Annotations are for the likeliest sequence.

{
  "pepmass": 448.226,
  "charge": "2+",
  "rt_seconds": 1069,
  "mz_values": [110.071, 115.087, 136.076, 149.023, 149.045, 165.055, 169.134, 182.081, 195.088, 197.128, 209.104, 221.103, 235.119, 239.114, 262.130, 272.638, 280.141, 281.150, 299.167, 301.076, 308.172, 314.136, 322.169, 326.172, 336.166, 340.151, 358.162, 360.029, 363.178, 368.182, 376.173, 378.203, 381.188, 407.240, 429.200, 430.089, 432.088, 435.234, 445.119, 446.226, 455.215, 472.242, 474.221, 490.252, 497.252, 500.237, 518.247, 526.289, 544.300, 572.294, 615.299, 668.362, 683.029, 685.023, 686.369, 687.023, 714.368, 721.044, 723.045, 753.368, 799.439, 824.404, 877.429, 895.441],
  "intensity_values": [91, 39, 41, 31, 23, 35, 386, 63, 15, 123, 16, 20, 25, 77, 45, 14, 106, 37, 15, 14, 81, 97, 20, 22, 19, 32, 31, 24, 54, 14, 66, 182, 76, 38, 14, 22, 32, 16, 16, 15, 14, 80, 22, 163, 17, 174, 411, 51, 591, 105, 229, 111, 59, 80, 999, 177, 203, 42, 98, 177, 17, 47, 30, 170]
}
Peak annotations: 182.081 y1 | 281.150 y2 | 378.203 y3 | 753.368 y6 | 824.404 y7 | 280.141 b3 | 381.188 b4 | 518.247 b5 | 615.299 b6 | 714.368 b7 | 497.252 y4-H2O | 368.182 y6-H2O^2+ | 262.130 b3-H2O | 363.178 b4-H2O | 500.237 b5-H2O | 115.087 a2 | 490.252 a5 | 686.369 a7 | 895.441 prec | 336.166 int. THP | 358.162 int. HTH-H2O | 376.173 int. HTH | 435.234 int. THPV | 110.071 imm(H) | 136.076 imm(Y)
Top candidate: AAHTHPVY [very strong, 99%]
Modified residues: none
Molecular formula: C41H58N12O11
Share of listed intensity explained: 56%
Cleavages seen: 7 of 7
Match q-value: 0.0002
Measured neutral mass: 894.437 Da
Stretches of unproven order: none

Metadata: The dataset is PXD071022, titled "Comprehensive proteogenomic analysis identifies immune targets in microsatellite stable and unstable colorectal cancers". The sample analysed here came from Homo sapiens. Recorded for this sample: material: primary tumor tissue (colon); clinical group: colorectal signet ring cell carcinoma; extract: HLA class I peptides (W6/32 immunoprecipitation). These are peptides measured without any protease digest. The mass spectrometer was Orbitrap Ascend.